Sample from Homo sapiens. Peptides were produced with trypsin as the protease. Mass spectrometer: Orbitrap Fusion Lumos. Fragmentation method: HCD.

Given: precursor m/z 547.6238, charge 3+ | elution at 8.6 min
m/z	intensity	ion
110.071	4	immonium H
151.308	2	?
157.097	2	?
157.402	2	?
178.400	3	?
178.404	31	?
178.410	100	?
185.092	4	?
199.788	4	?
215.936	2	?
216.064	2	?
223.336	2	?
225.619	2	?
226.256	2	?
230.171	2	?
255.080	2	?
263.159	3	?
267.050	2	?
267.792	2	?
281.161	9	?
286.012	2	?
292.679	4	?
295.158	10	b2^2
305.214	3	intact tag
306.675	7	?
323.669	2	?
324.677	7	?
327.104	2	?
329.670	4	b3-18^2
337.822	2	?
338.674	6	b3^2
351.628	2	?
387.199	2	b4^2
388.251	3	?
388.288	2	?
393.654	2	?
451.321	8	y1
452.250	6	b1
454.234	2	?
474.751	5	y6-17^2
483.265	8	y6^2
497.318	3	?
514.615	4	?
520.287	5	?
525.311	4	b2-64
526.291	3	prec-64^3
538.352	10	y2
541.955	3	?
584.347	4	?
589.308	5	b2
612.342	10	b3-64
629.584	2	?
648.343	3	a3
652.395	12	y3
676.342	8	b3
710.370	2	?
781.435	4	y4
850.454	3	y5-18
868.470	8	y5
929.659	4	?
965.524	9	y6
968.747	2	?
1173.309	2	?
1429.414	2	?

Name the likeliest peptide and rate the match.
[TMTpro]-M[Oxidation]HSPSENSK[TMTpro] (prob. 99%)